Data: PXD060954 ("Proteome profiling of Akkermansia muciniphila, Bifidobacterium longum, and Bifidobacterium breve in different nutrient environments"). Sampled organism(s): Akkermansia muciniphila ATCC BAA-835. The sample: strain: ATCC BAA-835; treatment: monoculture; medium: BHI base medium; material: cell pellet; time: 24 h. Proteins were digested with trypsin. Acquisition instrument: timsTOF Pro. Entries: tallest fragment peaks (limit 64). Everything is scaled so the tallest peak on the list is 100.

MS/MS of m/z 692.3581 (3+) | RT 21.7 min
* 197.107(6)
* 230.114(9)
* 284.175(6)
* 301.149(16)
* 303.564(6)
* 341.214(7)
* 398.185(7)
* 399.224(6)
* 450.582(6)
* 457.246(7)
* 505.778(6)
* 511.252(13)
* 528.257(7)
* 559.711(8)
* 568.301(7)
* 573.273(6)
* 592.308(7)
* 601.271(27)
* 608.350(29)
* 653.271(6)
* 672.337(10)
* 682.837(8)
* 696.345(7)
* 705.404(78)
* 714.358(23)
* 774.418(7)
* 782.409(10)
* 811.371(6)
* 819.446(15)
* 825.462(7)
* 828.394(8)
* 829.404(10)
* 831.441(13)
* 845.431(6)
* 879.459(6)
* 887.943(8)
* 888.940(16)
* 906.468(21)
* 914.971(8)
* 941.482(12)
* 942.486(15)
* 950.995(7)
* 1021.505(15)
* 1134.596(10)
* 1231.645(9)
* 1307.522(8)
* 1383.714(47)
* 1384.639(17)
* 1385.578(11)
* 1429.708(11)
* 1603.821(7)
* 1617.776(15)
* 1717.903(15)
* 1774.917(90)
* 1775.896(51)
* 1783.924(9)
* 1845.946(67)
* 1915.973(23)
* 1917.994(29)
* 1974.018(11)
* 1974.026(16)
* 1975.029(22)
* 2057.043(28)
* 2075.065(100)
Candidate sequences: {"TGAAGGWINLLDSNPPLNHK": "firm, 99%"}
Molecular formula: C92H143N27O28; Intensity explained: 56%; Measured neutral mass: 2074.052 Da
Peak assignments: 2075.07 (parent); 1774.92 (y16); 705.40 (y6); 1845.95 (y17); 608.35 (y5); 601.27 (b7); 714.36 (b8); 1975.03 (y19 M+1); 906.47 (y8); 301.15 (b4); 1021.51 (y9); 819.45 (y7); 1717.90 (y15); 511.25 (y9++); 941.48 (b10); 1974.02 (y19); 1134.60 (y10); 230.11 (b3); 914.97 (y17-NH3++); 828.39 (b9); 696.35 (b8-H2O); 879.46 (y16-NH3++); 811.37 (b9-NH3); 284.18 (y2); 573.27 (a7)